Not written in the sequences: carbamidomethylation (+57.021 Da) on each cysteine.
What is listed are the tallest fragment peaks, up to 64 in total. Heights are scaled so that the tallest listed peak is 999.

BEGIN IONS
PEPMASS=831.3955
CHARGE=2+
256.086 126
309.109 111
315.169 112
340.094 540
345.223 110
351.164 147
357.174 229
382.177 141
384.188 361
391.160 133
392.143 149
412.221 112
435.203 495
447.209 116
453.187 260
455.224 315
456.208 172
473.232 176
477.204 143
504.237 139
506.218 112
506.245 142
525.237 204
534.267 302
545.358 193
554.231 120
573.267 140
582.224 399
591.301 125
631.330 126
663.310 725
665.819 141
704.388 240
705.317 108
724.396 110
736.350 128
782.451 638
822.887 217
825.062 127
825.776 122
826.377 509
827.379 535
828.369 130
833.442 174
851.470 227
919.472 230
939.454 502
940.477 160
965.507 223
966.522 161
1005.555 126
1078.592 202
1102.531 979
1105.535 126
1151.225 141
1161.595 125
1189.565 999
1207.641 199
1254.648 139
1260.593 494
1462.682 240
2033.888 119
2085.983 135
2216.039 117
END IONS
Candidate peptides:
- SLNSASYLYEVMER - 0.99
Theoretical neutral mass: 1660.7767 Da
Share of listed intensity explained: 45%
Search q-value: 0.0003
From protein: Chondroitin sulfate proteoglycan 4 (CSPG4, Q6UVK1)
Residues whose order the peaks leave open: S1-N3, M12-R14
Marked peaks: 435.203 (y_3); 534.267 (y_4); 663.310 (y_5); 826.377 (y_6); 939.454 (y_7); 1102.531 (y_8); 1189.565 (y_9); 1260.593 (y_10); 315.169 (b_3); 473.232 (b_5); 384.188 (b_4-H2O); 455.224 (b_5-H2O); 456.208 (b_5-NH3); 705.317 (b_7-H2O); 822.887 (p-NH3++); 827.379 (y_6 M+1)

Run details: Sample origin: Homo sapiens. Cleaved with trypsin. MS instrument: timsTOF Pro. Charge deconvolution was applied to those fragments whose charge was readable.